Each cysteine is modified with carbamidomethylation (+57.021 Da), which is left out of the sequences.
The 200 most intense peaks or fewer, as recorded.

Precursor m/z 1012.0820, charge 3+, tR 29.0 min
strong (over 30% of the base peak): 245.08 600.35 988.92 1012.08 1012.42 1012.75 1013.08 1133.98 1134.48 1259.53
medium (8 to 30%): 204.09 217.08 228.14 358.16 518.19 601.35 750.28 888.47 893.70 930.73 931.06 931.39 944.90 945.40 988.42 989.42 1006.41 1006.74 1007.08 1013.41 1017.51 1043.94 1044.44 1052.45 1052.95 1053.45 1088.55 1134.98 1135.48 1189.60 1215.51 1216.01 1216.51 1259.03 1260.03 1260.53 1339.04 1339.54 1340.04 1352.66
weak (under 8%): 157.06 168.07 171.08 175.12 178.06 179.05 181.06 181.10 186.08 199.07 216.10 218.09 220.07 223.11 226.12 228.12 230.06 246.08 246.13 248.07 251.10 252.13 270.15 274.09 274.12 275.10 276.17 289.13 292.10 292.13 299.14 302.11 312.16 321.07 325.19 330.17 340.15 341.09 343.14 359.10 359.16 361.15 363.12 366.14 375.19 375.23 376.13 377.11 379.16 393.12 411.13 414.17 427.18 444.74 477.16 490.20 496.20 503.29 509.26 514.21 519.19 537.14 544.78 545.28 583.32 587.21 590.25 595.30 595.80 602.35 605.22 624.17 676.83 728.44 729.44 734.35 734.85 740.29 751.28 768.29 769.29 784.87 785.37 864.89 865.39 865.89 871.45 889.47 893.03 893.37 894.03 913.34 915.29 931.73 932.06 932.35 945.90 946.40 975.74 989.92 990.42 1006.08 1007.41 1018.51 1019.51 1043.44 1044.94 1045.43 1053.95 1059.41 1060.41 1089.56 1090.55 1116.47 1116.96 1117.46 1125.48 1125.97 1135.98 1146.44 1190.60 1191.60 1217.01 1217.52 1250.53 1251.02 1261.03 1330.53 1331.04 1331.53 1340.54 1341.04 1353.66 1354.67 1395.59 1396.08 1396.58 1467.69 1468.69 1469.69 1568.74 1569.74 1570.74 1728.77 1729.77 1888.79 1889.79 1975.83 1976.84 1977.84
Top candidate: DELCSYYQSCCTDYTAECKPQVTR
How sure: 99%
Modifications: only the fixed ones | Theoretical neutral mass: 3033.2249 Da | Bond coverage: 22 of 23 | Order taken from the database: D1-E2
Explained peaks: 1012.42 -> precursor 3+ 13C, 1012.75 -> precursor 3+ 13C2, 1013.08 -> precursor 3+ 13C3, 1012.08 -> precursor 3+, 245.08 -> b2, 1134.48 -> y18 2+ 13C, 600.35 -> y5, 1133.98 -> y18 2+, 1259.53 -> y20 2+ 13C, 988.92 -> y16 2+ 13C, 1134.98 -> y18 2+ 13C2, 988.42 -> y16 2+, 217.08 -> a2, 1260.03 -> y20 2+ 13C2, 1259.03 -> y20 2+, 1052.95 -> y17 2+ 13C, 1052.45 -> y17 2+, 358.16 -> b3, 1216.01 -> y19 2+ 13C, 1339.54 -> y21 2+ 13C, 989.42 -> y16 2+ 13C2, 1340.04 -> y21 2+ 13C2, 1215.51 -> y19 2+, 1339.04 -> y21 2+, 931.06 -> y22 3+ 13C, 1216.51 -> y19 2+ 13C2, 1053.45 -> y17 2+ 13C2, 1189.60 -> y10, 888.47 -> y7, 1088.55 -> y9, 1352.66 -> y11, 1260.53 -> y20 2+ 13C3, 931.39 -> y22 3+ 13C2, 518.19 -> b4, 1135.48 -> y18 2+ 13C3, 944.90 -> y15 2+, 1006.74 -> precursor-H2O 3+ 13C2, 930.73 -> y22 3+, 945.40 -> y15 2+ 13C, 1006.41 -> precursor-H2O 3+ 13C, 1007.08 -> precursor-H2O 3+ 13C3, 1044.44 -> y17-NH3 2+ 13C, 601.35 -> y5 13C, 1017.51 -> y8, 750.28 -> b6-H2O, 1043.94 -> y17-NH3 2+, 893.70 -> y21 3+ 13C2, 248.07 -> int(CS), 1340.54 -> y21 2+ 13C3, 893.37 -> y21 3+ 13C, 1353.66 -> y11 13C, 728.44 -> y6, 1190.60 -> y10 13C, 175.12 -> y1, 1467.69 -> y12, 768.29 -> b6, 893.03 -> y21 3+, 393.12 -> int(CSY-H2O), 1089.56 -> y9 13C, 989.92 -> y16 2+ 13C3, 1006.08 -> precursor-H2O 3+, 945.90 -> y15 2+ 13C2, 276.17 -> y2, 411.13 -> int(CSY), 274.12 -> int(LC), 292.13 -> int(YQ), 246.08 -> b2 13C, 931.73 -> y22 3+ 13C3, 1053.95 -> y17 2+ 13C3, 1568.74 -> y13, 1217.01 -> y19 2+ 13C3, 1059.41 -> b8, 226.12 -> int(PQ), 889.47 -> y7 13C, 894.03 -> y21 3+ 13C3, 605.22 -> b5, 1044.94 -> y17-NH3 2+ 13C2, 1468.69 -> y12 13C, 1976.84 -> y16 13C, 1569.74 -> y13 13C, 1728.77 -> y14, 864.89 -> y14 2+, 1018.51 -> y8 13C, 223.11 -> int(SY-CO), 865.39 -> y14 2+ 13C, 220.07 -> int(CS-CO), 1975.83 -> y16, 1354.67 -> y11 13C2, 377.11 -> int(CTD), 230.06 -> int(CS-H2O), 595.30 -> y10 2+, 359.16 -> b3 13C, 1396.08 -> y22 2+ 13C, 251.10 -> int(SY), 1729.77 -> y14 13C, 676.83 -> y11 2+, 359.10 -> int(CTD-H2O), 583.32 -> y5-NH3, 289.13 -> int(CK), 544.78 -> y9 2+, 1395.59 -> y22 2+, 375.23 -> y3, 1060.41 -> b8 13C, 1043.44 -> y17-H2O 2+, 330.17 -> a3, 1396.58 -> y22 2+ 13C2, 751.28 -> b6-H2O 13C, 325.19 -> int(PQV), 490.20 -> a4, 1977.84 -> y16 13C2, 361.15 -> int(LCS), 1191.60 -> y10 13C2, 246.13 -> int(LC-CO), 537.14 -> int(CCTD), 769.29 -> b6 13C, 1889.79 -> y15 13C, 729.44 -> y6 13C, 1888.79 -> y15, 218.09 -> a2 13C, 376.13 -> int(QSC), 784.87 -> y13 2+, 503.29 -> y4, 444.74 -> y7 2+, 1469.69 -> y12 13C2, 1045.43 -> y17-NH3 2+ 13C3, 340.15 -> b3-H2O, 1331.04 -> y21-NH3 2+ 13C, 1570.74 -> y13 13C2, 587.21 -> b5-H2O, 865.89 -> y14 2+ 13C2, 595.80 -> y10 2+ 13C, 913.34 -> b7-H2O, 509.26 -> y8 2+, 740.29 -> a6, 379.16 -> int(YQS), 734.35 -> y12 2+, 785.37 -> y13 2+ 13C, 343.14 -> int(LCS-H2O), 946.40 -> y15 2+ 13C3, 321.07 -> int(CC), 414.17 -> int(SYY), 216.10 -> int(QS), 545.28 -> y9 2+ 13C, 871.45 -> y7-NH3, 602.35 -> y5 13C2, 1330.53 -> y21-NH3 2+, 1146.44 -> b9, 1090.55 -> y9 13C2, 1019.51 -> y8 13C2, 519.19 -> b4 13C, 734.85 -> y12 2+ 13C

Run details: Sample conditions: material: serum. The protease here was trypsin. The experiment used HCD for fragmentation.